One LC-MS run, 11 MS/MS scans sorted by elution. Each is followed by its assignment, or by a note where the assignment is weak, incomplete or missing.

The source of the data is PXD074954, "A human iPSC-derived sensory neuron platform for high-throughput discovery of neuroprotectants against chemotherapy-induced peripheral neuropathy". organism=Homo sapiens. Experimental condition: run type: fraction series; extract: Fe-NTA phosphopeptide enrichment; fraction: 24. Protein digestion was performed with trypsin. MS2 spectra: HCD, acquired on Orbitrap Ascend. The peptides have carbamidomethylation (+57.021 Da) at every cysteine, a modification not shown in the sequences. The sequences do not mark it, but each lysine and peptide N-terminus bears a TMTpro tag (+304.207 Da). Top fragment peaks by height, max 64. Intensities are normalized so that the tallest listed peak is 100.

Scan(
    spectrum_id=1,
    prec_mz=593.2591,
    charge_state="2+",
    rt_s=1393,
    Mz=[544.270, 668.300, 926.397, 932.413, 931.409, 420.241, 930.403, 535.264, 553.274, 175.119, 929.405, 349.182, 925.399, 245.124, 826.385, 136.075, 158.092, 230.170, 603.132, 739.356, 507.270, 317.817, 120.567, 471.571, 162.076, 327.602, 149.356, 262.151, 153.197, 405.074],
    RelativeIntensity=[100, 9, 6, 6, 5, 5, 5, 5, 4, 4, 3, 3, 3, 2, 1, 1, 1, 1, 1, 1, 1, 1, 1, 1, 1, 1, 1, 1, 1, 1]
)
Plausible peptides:
- DSYS[+79.9663]SSR: 95%
Fragment annotation: imm(Y) (136.075) | y1-NH3 (158.092) | y1 (175.119) | y2-NH3 (245.124) | y2 (262.151) | y3 (349.182) | b1 (420.241) | b2 (507.270) | precursor-H3PO4²⁺ (544.270) | y6-H3PO4 (668.300) | b4-H3PO4 (739.356) | b5-H3PO4 (826.385)

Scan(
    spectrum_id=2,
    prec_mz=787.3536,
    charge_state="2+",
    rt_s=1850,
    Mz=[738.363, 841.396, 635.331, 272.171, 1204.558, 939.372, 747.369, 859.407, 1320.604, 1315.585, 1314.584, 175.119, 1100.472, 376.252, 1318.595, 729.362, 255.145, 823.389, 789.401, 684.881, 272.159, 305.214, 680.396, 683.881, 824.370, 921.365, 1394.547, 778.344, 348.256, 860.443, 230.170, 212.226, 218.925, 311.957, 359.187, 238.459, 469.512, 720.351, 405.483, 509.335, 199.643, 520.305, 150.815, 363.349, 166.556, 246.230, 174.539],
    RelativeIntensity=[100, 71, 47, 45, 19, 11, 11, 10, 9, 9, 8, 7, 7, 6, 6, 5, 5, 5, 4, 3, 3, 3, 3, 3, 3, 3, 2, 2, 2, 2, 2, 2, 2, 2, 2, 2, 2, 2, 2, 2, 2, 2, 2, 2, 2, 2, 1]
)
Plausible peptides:
- ASGDPGASGMS[+79.9663]PR: 95%
Fragment annotation: y1 (175.119) | y2-NH3 (255.145) | y2 (272.171) | whole tag (305.214) | a1 (348.256) | b1 (376.252) | b3 (520.305) | b4 (635.331) | precursor-H3PO4²⁺ (738.363) | precursor-H2O²⁺ (778.344) | b6 (789.401) | y9-H3PO4 (841.396) | b7 (860.443) | y9-H2O (921.365) | y9 (939.372) | y12-H3PO4 (1100.472) | b11-H3PO4 (1204.558)

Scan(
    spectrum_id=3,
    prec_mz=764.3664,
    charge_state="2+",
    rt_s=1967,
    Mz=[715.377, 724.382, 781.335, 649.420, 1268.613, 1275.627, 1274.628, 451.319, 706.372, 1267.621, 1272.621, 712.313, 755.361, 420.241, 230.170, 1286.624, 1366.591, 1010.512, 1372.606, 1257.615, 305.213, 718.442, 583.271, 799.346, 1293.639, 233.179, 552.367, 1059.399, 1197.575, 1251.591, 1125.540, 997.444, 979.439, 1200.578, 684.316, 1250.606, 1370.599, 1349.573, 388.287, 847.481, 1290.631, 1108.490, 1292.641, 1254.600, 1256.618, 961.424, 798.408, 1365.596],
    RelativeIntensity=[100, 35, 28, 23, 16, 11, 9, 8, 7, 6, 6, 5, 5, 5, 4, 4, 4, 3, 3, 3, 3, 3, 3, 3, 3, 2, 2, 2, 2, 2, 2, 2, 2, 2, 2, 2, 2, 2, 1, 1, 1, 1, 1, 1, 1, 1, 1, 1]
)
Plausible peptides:
- DEEMS[+79.9663]TK: 95%
Fragment annotation: whole tag (305.213) | b1 (420.241) | y1 (451.319) | y2 (552.367) | precursor-H3PO4²⁺ (715.377) | precursor-H2O²⁺ (755.361) | y5 (979.439) | y6-H3PO4 (1010.512) | b6-H2O (1059.399) | y6 (1108.490)

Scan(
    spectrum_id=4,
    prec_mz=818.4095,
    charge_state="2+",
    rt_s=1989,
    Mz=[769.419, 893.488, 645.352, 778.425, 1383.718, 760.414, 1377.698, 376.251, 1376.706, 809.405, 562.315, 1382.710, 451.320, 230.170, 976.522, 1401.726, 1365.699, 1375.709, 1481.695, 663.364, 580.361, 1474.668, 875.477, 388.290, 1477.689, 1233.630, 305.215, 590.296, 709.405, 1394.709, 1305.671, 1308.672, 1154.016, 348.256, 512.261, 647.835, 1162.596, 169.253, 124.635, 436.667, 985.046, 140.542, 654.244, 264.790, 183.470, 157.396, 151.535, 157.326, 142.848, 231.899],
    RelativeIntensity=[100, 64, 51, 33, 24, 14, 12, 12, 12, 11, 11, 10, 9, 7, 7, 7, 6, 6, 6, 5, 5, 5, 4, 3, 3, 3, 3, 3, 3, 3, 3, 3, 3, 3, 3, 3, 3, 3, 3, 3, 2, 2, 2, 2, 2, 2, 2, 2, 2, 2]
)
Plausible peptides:
- AGETPS[+79.9663]EEK: 60%
- AGET[+79.9663]PSEEK: 40%
Fragment annotation (top candidate): whole tag (305.215) | a1 (348.256) | b1 (376.251) | y1 (451.320) | b3 (562.315) | y2 (580.361) | b4-H2O (645.352) | b4 (663.364) | y3 (709.405) | b5 (760.414) | precursor-H3PO4²⁺ (769.419) | y4-H3PO4 (778.425) | precursor-H2O²⁺ (809.405) | y5-H3PO4 (875.477) | y6-H3PO4 (976.522) | y8-H3PO4 (1162.596)

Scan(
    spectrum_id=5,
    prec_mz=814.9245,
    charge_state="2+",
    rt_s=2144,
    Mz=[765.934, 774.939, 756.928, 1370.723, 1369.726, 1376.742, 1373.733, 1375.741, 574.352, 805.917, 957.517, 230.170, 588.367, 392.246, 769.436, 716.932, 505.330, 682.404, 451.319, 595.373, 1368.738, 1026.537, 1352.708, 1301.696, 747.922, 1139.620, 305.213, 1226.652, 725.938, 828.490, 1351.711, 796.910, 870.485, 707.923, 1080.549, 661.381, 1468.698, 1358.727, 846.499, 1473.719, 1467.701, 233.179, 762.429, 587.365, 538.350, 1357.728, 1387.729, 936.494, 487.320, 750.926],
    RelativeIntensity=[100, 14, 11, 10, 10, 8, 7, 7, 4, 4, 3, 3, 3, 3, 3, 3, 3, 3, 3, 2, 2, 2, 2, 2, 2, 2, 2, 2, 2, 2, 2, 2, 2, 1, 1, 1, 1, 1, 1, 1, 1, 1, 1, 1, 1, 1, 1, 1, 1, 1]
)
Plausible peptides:
- SLS[+79.9663]STSSGSK: 98%
Fragment annotation: whole tag (305.213) | b1 (392.246) | y1 (451.319) | b2-H2O (487.320) | b2 (505.330) | y2 (538.350) | b3-H3PO4 (574.352) | y3 (595.373) | b4-H3PO4 (661.381) | y4 (682.404) | b5-H3PO4 (762.429) | precursor-H3PO4²⁺ (765.934) | y5 (769.436) | precursor-H2O²⁺ (805.917) | y6 (870.485) | b7-H3PO4 (936.494) | y7 (957.517) | y8-H3PO4 (1026.537) | b9-H3PO4 (1080.549) | y9-H3PO4 (1139.620)

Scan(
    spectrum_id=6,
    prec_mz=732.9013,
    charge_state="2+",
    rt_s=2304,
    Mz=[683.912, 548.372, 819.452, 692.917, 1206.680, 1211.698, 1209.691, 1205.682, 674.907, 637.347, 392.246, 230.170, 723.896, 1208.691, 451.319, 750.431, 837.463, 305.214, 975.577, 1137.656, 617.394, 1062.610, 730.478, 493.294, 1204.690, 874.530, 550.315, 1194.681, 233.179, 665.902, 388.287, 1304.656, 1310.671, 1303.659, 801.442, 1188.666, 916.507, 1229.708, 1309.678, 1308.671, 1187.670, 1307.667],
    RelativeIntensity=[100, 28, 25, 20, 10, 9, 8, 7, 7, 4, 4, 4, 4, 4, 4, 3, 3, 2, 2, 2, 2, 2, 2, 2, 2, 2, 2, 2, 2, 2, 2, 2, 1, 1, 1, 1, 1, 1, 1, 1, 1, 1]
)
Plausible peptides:
- SISGTS[+79.9663]PK: 98%
Fragment annotation: whole tag (305.214) | b1 (392.246) | y1 (451.319) | y2 (548.372) | y3-H3PO4 (617.394) | precursor-H3PO4²⁺ (683.912) | precursor-H2O²⁺ (723.896) | b5 (750.431) | b6-H3PO4 (819.452) | b7-H3PO4 (916.507) | y7-H3PO4 (975.577)

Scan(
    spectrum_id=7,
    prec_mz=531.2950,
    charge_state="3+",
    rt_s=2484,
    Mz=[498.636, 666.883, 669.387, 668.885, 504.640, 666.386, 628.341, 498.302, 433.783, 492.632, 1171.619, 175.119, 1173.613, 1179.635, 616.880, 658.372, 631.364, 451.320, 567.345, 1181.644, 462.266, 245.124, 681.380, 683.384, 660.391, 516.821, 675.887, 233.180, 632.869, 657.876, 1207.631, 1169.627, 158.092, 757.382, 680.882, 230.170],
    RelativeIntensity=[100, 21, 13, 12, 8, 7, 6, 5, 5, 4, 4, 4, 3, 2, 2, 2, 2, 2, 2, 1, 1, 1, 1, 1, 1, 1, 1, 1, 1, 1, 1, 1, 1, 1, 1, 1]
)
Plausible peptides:
- KEPS[+79.9663]TVSR: 99%
Fragment annotation: y1-NH3 (158.092) | y1 (175.119) | y2-NH3 (245.124) | b2²⁺ (433.783) | y4 (462.266) | precursor-H3PO4³⁺ (498.636) | b4-H3PO4²⁺ (516.821) | b5-H3PO4²⁺ (567.345) | b6-H3PO4²⁺ (616.880) | y6-H3PO4 (628.341) | b7-H3PO4²⁺ (660.391) | y7-H3PO4 (757.382)

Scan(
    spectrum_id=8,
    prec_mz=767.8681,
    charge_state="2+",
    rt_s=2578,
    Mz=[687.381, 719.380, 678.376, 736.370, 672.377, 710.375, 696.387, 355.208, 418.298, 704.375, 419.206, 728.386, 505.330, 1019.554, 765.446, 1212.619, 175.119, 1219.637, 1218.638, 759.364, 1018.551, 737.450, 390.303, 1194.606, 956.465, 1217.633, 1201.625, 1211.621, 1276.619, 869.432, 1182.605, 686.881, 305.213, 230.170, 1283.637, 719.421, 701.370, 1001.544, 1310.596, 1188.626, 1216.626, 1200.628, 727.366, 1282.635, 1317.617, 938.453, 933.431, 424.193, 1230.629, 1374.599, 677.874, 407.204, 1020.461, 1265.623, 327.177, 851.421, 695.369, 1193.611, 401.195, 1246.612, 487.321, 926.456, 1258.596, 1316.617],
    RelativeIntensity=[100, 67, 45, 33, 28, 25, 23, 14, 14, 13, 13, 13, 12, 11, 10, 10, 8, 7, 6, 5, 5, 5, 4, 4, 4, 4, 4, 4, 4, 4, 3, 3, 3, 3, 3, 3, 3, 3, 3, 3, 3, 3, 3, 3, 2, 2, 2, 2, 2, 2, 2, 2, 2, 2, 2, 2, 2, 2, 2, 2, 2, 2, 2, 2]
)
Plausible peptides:
- LSPYPSS[+79.9663]PM[+15.9949]R: 80%
- LSPYPS[+79.9663]SPM[+15.9949]R: 10%
Fragment annotation (top candidate): y1 (175.119) | whole tag (305.213) | y3-CH4SO (355.208) | a1 (390.303) | y3-H2O (401.195) | b1 (418.298) | y3 (419.206) | b2-H2O (487.321) | b2 (505.330) | a4 (737.450) | b4 (765.446) | b7-H3PO4 (1018.551)

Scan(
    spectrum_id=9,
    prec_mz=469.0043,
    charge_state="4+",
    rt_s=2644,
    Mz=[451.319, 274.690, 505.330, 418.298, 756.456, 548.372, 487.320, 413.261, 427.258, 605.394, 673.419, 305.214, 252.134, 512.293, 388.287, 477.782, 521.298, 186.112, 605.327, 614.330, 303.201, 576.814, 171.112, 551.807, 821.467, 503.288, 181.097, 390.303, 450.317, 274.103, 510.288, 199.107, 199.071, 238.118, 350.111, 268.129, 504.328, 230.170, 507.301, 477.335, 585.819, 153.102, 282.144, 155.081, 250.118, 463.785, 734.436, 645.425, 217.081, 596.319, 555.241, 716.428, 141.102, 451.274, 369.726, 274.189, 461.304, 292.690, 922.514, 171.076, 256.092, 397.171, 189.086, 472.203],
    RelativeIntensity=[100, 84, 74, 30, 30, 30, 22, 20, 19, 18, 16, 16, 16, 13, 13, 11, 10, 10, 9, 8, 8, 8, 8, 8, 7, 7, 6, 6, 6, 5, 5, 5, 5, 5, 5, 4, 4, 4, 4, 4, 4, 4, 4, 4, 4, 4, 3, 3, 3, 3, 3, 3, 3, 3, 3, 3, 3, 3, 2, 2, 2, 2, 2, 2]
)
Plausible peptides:
- LSPAT[+79.9663]PTSEGPK: 99%
Fragment annotation: int(GP) (155.081) | int(TS-H2O) (171.076) | int(PT-CO) (171.112) | int(PT-H2O) (181.097) | int(TS) (189.086) | int(SE-H2O) (199.071) | int(PT) (199.107) | int(SE) (217.081) | int(SEG-H2O) (256.092) | int(SEG) (274.103) | y2²⁺ (274.690) | y3²⁺ (303.201) | whole tag (305.214) | int(PAT[+79.9663]) (350.111) | a1 (390.303) | b1 (418.298) | y1 (451.319) | int(PTSEG) (472.203) | a2 (477.335) | b2-H2O (487.320) | b2 (505.330) | y7²⁺ (510.288) | y2 (548.372) | y8-H3PO4²⁺ (551.807) | y3 (605.394) | a4 (645.425) | b4 (673.419) | y4-H2O (716.428) | y4 (734.436) | b5-H3PO4 (756.456) | y5 (821.467) | y6 (922.514)

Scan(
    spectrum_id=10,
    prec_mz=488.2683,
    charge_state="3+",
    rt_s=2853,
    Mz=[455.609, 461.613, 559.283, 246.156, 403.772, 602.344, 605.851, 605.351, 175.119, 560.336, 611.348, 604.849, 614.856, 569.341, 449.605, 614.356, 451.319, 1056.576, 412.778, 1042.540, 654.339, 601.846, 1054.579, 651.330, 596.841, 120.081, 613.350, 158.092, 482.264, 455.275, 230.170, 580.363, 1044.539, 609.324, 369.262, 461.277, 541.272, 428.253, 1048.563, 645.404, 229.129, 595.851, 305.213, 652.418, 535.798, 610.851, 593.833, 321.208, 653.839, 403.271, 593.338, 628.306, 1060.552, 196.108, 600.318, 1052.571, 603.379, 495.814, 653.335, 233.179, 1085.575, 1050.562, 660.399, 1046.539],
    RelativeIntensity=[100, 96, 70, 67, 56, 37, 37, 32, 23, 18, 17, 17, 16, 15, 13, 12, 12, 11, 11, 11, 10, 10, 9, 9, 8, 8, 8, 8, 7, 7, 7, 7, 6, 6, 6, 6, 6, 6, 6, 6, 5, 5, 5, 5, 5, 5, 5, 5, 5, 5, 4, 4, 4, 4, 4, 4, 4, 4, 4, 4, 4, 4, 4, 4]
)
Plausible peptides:
- KS[+79.9663]PSEAR: 99%
Fragment annotation: y1-NH3 (158.092) | y1 (175.119) | y2-NH3 (229.129) | y2 (246.156) | whole tag (305.213) | b1²⁺ (369.262) | b2-H3PO4²⁺ (403.772) | precursor-H3PO4³⁺ (455.609) | precursor-H2O³⁺ (482.264) | b4-H3PO4²⁺ (495.814) | b4-H2O²⁺ (535.798) | y5-H2O (541.272) | y5 (559.283) | b5-H3PO4²⁺ (560.336) | b6-H3PO4²⁺ (595.851) | b5-H2O²⁺ (600.318) | b5²⁺ (609.324) | y6-H3PO4 (628.306)

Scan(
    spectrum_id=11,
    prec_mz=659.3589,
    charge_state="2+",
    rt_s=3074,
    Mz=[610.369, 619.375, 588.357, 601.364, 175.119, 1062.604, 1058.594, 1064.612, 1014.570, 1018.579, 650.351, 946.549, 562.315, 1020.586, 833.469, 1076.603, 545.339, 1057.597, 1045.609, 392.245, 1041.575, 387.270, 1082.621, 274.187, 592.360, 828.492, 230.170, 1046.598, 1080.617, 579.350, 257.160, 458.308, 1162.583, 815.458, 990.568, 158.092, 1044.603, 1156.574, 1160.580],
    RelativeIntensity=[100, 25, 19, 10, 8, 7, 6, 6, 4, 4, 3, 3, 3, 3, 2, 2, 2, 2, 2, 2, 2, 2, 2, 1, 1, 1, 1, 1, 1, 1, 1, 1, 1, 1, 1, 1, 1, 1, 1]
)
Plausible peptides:
- STS[+79.9663]LSALVR: 55%
- ST[+79.9663]SLSALVR: 40%
Fragment annotation (top candidate): y1-NH3 (158.092) | y1 (175.119) | y2-NH3 (257.160) | y2 (274.187) | y3 (387.270) | b1 (392.245) | y4 (458.308) | y5 (545.339) | b3-H3PO4 (562.315) | precursor-H3PO4²⁺ (610.369) | precursor-H2O²⁺ (650.351) | y8-H3PO4 (828.492) | b6-H3PO4 (833.469) | b7-H3PO4 (946.549) | b8-H3PO4 (1045.609)